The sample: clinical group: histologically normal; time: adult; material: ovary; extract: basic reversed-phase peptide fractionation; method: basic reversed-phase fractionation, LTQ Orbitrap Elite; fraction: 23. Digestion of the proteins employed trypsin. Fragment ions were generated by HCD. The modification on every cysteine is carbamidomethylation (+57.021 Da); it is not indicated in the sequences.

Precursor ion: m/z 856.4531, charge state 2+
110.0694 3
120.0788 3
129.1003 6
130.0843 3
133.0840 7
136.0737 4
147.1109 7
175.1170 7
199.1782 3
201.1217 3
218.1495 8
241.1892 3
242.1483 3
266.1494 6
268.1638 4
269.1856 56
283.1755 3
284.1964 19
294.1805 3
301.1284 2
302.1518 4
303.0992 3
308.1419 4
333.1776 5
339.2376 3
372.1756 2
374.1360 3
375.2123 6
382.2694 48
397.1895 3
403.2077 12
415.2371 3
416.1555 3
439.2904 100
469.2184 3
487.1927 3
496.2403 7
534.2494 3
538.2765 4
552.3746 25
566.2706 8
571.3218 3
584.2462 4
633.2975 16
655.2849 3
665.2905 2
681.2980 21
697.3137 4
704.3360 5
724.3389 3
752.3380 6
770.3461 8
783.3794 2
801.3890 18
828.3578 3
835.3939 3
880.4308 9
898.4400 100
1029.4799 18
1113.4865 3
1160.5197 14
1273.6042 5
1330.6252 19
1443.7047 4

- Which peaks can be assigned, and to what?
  {"110.07": "H immonium", "129.10": "y1-H2O", "130.08": "y1-NH3", "136.07": "Y immonium", "147.11": "y1", "201.12": "y2-NH3", "218.15": "y2", "241.19": "a2", "266.15": "PPA internal", "269.19": "b2", "284.20": "ILG internal", "301.13": "HY internal", "302.15": "GLM internal", "333.18": "y3", "382.27": "b3", "397.19": "MPPA internal", "403.21": "PPAH internal", "415.24": "LGLM internal", "416.16": "HYD internal", "439.29": "b4", "469.22": "PAHY internal", "487.19": "AHYD internal", "496.24": "y4", "552.37": "b5", "566.27": "PPAHY internal", "584.25": "PAHYD internal", "633.30": "y5", "655.28": "PAHYDA internal", "681.30": "PPAHYD internal", "704.34": "y6", "783.38": "y7-H2O", "801.39": "y7", "880.43": "y8-H2O", "898.44": "y8", "1029.48": "y9", "1160.52": "y10", "1273.60": "y11", "1330.63": "y12", "1443.70": "y13"}

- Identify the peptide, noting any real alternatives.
  1) (+42.01)-LILGLMMPPAHYDAK - very high